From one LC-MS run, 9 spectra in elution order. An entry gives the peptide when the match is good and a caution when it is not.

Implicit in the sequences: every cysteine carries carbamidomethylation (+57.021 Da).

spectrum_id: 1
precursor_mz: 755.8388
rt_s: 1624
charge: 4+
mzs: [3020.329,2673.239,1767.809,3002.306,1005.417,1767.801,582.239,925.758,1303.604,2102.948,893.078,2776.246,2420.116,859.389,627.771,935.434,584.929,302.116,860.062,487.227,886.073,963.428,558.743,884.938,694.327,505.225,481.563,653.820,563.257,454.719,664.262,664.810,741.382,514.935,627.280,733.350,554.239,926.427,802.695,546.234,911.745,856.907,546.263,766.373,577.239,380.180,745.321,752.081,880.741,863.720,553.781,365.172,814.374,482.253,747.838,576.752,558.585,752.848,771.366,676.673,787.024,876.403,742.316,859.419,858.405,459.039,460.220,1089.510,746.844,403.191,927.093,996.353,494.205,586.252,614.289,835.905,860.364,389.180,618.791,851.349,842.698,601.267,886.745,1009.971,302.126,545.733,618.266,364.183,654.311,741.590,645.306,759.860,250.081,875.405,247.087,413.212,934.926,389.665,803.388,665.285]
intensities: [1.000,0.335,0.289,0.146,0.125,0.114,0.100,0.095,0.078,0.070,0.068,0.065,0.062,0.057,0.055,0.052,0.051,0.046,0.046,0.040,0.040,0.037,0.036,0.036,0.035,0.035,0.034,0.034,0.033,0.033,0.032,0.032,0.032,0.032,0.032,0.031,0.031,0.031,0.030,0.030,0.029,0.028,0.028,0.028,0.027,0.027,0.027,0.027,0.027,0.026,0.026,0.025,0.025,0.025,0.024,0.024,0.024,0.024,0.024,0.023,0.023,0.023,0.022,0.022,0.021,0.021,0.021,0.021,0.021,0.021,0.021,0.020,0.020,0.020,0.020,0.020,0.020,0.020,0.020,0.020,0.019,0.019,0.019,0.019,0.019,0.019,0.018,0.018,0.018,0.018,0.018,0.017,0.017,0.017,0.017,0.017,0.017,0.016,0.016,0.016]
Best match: no confident match

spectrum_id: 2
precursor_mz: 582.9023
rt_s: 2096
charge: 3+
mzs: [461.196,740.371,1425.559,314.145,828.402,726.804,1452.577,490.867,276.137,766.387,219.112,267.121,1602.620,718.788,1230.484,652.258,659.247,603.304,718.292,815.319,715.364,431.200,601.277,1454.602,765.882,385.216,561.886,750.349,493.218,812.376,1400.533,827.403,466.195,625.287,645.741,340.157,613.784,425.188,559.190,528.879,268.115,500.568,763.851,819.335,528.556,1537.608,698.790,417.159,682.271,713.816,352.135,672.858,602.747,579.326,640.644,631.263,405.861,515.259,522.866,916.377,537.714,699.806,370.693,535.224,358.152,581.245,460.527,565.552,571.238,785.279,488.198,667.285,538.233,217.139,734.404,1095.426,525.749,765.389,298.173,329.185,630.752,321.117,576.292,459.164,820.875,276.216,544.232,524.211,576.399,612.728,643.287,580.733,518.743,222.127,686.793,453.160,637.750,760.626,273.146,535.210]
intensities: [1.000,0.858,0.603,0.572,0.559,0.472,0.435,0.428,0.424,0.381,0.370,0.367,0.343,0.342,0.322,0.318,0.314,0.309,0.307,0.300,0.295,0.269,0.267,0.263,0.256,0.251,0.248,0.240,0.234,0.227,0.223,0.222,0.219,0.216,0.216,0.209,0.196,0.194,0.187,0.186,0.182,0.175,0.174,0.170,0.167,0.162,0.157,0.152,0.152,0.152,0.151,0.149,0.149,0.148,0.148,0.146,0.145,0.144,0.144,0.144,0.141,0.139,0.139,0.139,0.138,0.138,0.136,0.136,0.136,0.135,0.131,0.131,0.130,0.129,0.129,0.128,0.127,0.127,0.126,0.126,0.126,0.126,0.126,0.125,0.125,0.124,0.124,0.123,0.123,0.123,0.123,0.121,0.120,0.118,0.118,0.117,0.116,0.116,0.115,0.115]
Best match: unassigned

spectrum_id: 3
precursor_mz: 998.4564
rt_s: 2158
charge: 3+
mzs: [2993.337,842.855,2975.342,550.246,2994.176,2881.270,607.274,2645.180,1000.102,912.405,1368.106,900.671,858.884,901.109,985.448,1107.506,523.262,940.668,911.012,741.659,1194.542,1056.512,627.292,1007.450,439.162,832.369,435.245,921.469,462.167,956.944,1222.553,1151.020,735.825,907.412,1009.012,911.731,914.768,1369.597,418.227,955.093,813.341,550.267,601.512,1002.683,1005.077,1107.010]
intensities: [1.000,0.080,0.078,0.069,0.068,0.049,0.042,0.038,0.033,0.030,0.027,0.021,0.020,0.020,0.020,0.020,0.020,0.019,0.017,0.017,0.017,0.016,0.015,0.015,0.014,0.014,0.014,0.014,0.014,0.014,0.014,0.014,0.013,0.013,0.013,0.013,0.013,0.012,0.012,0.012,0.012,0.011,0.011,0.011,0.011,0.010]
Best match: no peptide assigned

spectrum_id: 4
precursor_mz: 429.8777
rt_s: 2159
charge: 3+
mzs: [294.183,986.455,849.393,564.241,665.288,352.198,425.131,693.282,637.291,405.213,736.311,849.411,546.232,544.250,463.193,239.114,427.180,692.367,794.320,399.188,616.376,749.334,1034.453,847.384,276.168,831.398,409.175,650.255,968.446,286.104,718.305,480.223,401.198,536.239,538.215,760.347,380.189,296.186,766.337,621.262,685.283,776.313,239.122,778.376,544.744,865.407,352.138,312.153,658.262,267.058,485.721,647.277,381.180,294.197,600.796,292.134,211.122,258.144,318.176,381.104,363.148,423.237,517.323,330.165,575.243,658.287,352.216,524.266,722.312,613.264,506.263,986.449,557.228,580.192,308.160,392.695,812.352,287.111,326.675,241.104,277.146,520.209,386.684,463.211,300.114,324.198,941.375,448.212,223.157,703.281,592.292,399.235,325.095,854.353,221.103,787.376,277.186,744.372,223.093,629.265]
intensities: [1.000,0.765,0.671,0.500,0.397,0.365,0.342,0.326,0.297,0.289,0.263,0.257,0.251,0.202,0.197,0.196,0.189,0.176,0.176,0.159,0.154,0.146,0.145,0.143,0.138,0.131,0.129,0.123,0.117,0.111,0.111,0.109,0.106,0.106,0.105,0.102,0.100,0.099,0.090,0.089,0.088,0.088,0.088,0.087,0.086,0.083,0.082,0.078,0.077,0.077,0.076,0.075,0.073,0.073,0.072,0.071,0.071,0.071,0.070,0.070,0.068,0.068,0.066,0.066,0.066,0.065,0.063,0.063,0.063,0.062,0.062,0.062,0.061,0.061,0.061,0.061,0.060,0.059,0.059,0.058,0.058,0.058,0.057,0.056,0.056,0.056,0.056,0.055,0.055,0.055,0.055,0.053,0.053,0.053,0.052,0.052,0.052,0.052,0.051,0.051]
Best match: SLTHLD[-18.0106]DTEFK
ID confidence: 0.40
Also possible: SLTHLDD[-18.0106]TEFK 0.40; SLTHLDDT[-18.0106]EFK 0.05
Matched peaks under the best match:
m/z 276.168: y2-H2O
m/z 294.183: y2
m/z 352.198: LTH internal
m/z 405.213: y3-H2O
m/z 427.180: LD[-18.0106]DT internal
m/z 463.193: HLD[-18.0106]D internal
m/z 506.263: y4-H2O
m/z 524.266: y4
m/z 544.250: y9++
m/z 592.292: y10-NH3++
m/z 600.796: y10++
m/z 718.305: y6-H2O
m/z 736.311: y6
m/z 831.398: y7-H2O
m/z 847.384: b8-H2O
m/z 849.393: y7
m/z 865.407: b8
m/z 968.446: y8-H2O
m/z 986.455: y8

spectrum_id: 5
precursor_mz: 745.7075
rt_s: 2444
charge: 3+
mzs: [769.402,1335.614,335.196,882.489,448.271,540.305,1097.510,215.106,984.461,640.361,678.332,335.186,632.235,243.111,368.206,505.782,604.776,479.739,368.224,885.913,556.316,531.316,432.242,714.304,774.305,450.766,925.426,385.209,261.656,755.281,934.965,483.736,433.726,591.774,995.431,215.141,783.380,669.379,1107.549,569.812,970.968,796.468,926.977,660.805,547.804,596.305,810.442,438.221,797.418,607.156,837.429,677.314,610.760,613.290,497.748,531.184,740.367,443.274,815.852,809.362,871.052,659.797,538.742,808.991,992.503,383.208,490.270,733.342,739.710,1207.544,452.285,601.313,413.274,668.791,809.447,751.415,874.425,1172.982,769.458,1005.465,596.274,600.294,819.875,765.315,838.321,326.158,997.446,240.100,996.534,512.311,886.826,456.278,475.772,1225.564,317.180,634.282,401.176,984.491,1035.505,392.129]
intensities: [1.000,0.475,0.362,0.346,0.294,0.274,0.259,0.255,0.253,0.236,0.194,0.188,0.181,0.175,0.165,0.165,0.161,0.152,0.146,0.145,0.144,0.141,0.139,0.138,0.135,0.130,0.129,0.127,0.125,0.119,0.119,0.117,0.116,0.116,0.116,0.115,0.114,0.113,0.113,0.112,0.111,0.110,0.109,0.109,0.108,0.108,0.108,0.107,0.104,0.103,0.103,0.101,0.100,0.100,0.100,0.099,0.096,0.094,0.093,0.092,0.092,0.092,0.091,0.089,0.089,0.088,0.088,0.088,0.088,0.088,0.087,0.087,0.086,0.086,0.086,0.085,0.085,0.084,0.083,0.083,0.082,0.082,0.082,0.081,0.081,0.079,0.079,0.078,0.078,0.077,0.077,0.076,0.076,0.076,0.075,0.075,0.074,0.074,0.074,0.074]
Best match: DVKPVTEIQQNGS[+27.9949]DFTITSK
ID confidence: 0.30
Also possible: DVKPVTEIQQNGSDFT[+27.9949]ITSK 0.05
Matched peaks under the best match:
m/z 215.106: b2
m/z 317.180: y3-H2O
m/z 335.196: y3
m/z 385.209: b7++
m/z 448.271: y4
m/z 505.782: b9++
m/z 531.316: y5-H2O
m/z 540.305: PVTEI internal
m/z 569.812: b10++
m/z 604.776: y11-NH3++
m/z 613.290: y11++
m/z 640.361: b6
m/z 668.791: y12-NH3++
m/z 677.314: y12++
m/z 739.710: prec-H2O+++
m/z 769.402: b7
m/z 882.489: b8
m/z 885.913: b16-NH3++
m/z 992.503: b18-H2O++
m/z 1097.510: y10
m/z 1207.544: y11-H2O
m/z 1225.564: y11
m/z 1335.614: y12-H2O

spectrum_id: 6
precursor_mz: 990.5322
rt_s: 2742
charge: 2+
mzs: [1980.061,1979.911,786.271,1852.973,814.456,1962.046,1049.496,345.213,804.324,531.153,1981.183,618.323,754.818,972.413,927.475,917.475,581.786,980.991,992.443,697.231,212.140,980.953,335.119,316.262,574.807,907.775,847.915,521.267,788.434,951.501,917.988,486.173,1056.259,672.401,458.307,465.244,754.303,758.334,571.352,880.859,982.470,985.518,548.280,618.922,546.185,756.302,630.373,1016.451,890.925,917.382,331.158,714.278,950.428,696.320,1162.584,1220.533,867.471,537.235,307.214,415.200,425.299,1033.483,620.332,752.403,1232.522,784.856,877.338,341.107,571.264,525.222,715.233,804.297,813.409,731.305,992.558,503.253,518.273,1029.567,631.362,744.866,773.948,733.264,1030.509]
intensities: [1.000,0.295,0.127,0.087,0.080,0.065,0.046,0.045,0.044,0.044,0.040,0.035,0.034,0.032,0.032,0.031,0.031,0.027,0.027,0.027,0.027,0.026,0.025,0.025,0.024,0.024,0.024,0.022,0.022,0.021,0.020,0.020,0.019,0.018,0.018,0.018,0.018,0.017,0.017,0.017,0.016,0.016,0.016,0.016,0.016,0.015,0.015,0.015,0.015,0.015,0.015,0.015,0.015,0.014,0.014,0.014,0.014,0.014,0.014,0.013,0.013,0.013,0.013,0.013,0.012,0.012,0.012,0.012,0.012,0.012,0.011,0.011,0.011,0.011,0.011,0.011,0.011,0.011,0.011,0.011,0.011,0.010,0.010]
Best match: KPVVFTS[+27.9949]EIHPVCLPTK
ID confidence: 0.35
Also possible: none found
Matched peaks:
m/z 307.214: b3-H2O
m/z 345.213: y3
m/z 571.352: b5
m/z 574.807: b10-H2O++
m/z 618.323: y5
m/z 672.401: b6
m/z 814.456: y7
m/z 917.475: b16++
m/z 917.988: y16-NH3++
m/z 951.501: y8
m/z 1029.567: b9

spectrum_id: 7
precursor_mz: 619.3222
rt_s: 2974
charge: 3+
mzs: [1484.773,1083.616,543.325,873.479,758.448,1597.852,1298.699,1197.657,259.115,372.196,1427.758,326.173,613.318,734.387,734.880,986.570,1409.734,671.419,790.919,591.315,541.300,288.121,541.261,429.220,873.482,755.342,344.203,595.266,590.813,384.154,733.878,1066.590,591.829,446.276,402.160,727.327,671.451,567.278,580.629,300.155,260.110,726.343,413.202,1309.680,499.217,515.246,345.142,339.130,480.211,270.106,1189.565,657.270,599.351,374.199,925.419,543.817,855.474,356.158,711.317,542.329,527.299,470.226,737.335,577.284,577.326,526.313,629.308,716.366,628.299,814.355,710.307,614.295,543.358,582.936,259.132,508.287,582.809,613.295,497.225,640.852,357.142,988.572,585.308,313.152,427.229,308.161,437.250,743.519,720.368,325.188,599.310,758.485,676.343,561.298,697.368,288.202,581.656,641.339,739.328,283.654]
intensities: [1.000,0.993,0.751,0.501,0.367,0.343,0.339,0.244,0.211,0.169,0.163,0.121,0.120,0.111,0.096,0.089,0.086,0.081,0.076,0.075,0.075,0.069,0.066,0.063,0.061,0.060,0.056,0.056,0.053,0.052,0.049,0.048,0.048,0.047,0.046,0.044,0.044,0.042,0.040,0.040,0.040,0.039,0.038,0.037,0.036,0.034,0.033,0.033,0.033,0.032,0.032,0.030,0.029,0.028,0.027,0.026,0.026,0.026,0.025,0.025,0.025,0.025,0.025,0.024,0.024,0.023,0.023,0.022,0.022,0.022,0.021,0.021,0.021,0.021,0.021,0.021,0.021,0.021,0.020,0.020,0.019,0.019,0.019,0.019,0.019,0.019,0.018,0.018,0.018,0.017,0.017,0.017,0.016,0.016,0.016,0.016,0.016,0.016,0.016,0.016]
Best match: [+27.9949]-VMLGETNPIDSKPGTIR
ID confidence: 0.85
Also possible: none found
Modified residues: formylation on the N-terminus
Calculated mass: 1854.9509 Da
Share of listed intensity explained: 78%
Cleavages seen: 13 of 16
Residues the ladder does not order: V1-M2, G14-T15, I16-R17
Matched peaks:
m/z 259.115: b2
m/z 270.106: GET-H2O internal
m/z 288.121: GET internal
m/z 288.202: y2
m/z 300.155: LGE internal
m/z 313.152: TNP internal
m/z 325.188: NPI internal
m/z 326.173: PID internal
m/z 344.203: a3
m/z 345.142: ETN internal
m/z 372.196: b3
m/z 402.160: GETN internal
m/z 413.202: PIDS internal
m/z 429.220: b4
m/z 437.250: y8++
m/z 446.276: y4
m/z 541.300: PIDSK internal
m/z 543.325: y5
m/z 590.813: y11-NH3++
m/z 591.315: y11-NH3++ iso1
m/z 613.318: prec-H2O+++
m/z 640.852: y12-H2O++
m/z 641.339: y12-NH3++
m/z 671.419: y6
m/z 733.878: y14-H2O++
m/z 755.342: b7-H2O
m/z 758.448: y7
m/z 790.919: y15-NH3++
m/z 855.474: y8-H2O
m/z 873.479: y8
m/z 986.570: y9
m/z 1066.590: y10-NH3
m/z 1083.616: y10
m/z 1197.657: y11
m/z 1298.699: y12
m/z 1409.734: y13-H2O
m/z 1427.758: y13
m/z 1484.773: y14
m/z 1597.852: y15

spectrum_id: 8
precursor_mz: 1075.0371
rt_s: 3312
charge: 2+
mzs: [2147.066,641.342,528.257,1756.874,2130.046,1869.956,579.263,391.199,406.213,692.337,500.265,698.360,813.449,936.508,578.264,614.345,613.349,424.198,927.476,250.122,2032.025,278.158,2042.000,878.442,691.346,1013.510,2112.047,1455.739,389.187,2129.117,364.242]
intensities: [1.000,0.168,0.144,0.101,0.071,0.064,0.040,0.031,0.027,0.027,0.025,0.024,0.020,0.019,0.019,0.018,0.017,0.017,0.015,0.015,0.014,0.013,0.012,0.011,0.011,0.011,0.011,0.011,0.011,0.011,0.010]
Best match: NYLH[+15.9949]IGIDAAELEIGDQMK with an M+3 precursor
ID confidence: 0.80
Also possible: none found
Matched peaks:
m/z 250.122: a2
m/z 278.158: y2
m/z 389.187: y3-NH3
m/z 391.199: b3
m/z 406.213: y3
m/z 578.264: y5
m/z 579.263: y5 iso1
m/z 691.346: y6
m/z 878.442: y16++
m/z 1013.510: b9
m/z 1455.739: b13
m/z 2032.025: y18

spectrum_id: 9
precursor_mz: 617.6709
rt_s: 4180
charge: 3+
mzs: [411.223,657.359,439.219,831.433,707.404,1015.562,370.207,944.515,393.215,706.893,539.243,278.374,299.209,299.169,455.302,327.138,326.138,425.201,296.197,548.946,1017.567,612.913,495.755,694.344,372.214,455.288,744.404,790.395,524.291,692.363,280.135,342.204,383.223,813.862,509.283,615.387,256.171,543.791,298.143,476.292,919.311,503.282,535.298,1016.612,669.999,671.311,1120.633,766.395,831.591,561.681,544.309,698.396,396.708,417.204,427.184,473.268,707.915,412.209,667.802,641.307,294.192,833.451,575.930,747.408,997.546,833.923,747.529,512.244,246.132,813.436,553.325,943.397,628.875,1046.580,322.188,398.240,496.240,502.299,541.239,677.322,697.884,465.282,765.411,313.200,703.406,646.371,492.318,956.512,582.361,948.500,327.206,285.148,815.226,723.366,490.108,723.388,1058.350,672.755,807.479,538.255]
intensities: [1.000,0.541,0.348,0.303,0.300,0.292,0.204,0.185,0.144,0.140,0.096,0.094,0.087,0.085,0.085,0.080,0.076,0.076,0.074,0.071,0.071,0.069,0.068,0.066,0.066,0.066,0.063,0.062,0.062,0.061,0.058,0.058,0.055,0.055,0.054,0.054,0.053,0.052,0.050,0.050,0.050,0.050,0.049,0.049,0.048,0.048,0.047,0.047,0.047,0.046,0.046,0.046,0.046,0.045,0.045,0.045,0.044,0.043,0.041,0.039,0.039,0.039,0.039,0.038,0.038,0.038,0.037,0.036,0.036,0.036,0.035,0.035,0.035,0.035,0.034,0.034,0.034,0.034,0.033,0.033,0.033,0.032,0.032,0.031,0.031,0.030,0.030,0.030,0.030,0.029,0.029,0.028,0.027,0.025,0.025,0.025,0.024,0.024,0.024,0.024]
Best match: ID[-18.0106]DLVGGLAALSELHAFK
ID confidence: 0.20
Also possible: IDD[-18.0106]LVGGLAALSELHAFK 0.20
Matched peaks under the best match:
m/z 298.143: a3
m/z 299.169: GGLA internal
m/z 322.188: LHA internal
m/z 326.138: b3
m/z 411.223: a4
m/z 425.201: D[-18.0106]DLV internal
m/z 439.219: b4
m/z 535.298: y10-NH3++
m/z 543.791: y10++
m/z 657.359: y13++
m/z 697.884: y14-H2O++
m/z 698.396: y14-NH3++
m/z 706.893: y14++
m/z 744.404: y6
m/z 747.408: b8-H2O
m/z 765.411: b8
m/z 813.436: y7-H2O
m/z 831.433: y7
m/z 944.515: y8
m/z 997.546: y9-H2O
m/z 1015.562: y9

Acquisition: Recorded for this sample: extract: PBS wash with protease inhibitors. The protease used was trypsin. For these measurements the instrument was timsTOF Pro.